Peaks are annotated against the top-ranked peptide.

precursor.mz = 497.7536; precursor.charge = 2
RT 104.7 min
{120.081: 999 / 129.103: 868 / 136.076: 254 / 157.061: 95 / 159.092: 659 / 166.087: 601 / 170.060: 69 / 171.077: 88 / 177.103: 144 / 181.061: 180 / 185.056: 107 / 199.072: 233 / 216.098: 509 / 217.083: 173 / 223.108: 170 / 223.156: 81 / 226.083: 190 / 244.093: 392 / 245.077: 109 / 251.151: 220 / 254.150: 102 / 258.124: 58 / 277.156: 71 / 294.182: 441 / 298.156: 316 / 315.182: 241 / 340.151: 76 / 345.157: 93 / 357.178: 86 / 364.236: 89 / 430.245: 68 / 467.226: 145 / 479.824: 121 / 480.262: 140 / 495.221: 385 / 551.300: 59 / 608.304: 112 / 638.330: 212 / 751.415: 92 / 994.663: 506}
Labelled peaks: 166.087 y_1 +F; 294.182 y_2 +K; 480.262 y_3 +W; 551.300 y_4 +A; 638.330 y_5 +S; 751.415 y_6 +L; 244.093 b_2 +NE; 357.178 b_3 +L; 277.156 y_2-17; 226.083 b_2-18; 340.151 b_3-17; 216.098 a_2; 258.124 internal AW; 315.182 internal WK; 345.157 internal SAW; 120.081 imm. F; 159.092 imm. W
Hits:
* NELSAWKF (near certain)
Calculated monoisotopic mass: 993.4920 Da
Matched intensity: 52%
Bonds covered: 6 of 7
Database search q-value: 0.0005
Observed mass: 993.493 Da
Stretches of unproven order: N1-E2

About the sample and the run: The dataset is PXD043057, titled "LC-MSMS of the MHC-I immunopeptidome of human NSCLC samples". Biological source: Homo sapiens. Proteogenomic study of the MHC class I immunopeptidome of primary non-small cell lung cancer tumors, using sample-specific RNA-seq databases to identify MHC I-associated peptides and classify them as mutated or unmutated tumor antigens. All runs are tumor samples from individual patients, some injected twice, with no treatment or control groups. Sample details: material: lung tumor tissue; clinical group: non-small cell lung carcinoma; extract: MHC class I immunoprecipitation (W6/32), eluted peptides. No enzymatic digestion preceded the measurement of these peptides. Analysis was carried out on orbitrap.